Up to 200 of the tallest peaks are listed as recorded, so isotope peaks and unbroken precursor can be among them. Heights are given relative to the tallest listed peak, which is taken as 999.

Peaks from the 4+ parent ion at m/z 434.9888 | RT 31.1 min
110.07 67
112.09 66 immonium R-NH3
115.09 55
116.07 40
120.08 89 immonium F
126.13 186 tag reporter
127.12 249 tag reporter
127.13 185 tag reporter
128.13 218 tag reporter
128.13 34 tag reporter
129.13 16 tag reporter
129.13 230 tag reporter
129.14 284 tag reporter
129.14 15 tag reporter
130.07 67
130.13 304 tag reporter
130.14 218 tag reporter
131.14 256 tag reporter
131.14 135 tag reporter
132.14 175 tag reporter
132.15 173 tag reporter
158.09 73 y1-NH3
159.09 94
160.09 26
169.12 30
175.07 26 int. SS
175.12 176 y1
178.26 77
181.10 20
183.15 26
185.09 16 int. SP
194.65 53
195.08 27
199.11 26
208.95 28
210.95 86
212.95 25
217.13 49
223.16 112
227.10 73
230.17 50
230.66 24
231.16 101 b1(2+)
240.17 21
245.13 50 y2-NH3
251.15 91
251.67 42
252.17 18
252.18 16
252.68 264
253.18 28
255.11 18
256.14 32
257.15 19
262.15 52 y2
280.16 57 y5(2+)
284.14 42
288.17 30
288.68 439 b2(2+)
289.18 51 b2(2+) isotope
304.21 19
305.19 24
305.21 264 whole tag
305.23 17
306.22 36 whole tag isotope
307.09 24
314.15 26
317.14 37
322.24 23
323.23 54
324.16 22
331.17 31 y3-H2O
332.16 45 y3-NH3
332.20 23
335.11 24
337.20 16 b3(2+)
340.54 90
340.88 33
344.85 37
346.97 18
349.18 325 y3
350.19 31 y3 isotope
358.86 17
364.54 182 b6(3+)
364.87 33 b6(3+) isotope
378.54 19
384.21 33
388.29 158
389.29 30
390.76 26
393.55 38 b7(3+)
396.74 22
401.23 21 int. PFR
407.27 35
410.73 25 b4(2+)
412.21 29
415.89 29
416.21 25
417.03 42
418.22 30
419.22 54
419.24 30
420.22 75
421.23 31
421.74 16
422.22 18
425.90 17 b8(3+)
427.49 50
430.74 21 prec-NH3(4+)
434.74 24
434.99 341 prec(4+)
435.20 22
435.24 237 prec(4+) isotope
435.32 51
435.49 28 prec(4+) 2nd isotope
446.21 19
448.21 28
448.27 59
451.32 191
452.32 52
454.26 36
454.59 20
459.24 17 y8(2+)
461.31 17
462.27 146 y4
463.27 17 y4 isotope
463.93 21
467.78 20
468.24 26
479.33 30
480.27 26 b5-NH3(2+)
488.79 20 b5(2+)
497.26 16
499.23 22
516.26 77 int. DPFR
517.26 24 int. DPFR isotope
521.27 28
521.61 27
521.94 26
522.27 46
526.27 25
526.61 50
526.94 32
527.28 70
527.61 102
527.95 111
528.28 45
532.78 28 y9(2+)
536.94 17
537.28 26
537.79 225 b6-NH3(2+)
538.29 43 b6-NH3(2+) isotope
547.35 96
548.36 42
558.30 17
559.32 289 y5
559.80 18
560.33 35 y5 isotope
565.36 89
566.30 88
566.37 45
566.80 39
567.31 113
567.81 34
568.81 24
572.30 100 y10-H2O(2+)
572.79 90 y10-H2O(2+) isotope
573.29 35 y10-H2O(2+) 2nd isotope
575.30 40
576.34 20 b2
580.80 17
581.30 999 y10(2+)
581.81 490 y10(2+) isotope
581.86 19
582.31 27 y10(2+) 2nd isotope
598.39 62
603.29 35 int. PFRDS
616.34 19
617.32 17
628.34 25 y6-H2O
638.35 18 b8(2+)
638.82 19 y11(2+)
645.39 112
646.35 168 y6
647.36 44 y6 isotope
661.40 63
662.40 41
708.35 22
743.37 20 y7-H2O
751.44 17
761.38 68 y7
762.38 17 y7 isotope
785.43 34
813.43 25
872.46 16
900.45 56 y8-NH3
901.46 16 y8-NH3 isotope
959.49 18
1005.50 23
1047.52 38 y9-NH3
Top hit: (tmtpro)-RDPFRDSPLSSR, very strong, 99%
Modified residues: a TMTpro tag on the N-terminus; Chemical formula: C68[13C]7H122N22[15N]2O23; Bonds covered: 11 of 11; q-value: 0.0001; Organism: Mus musculus; Observed mass: 1735.926 Da; Stretches of unproven order: none

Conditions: The sample was prepared from Mus musculus. Experimental condition: material: heart. Protease for the digest: trypsin. Spectra from Orbitrap Fusion Lumos, fragmentation method HCD.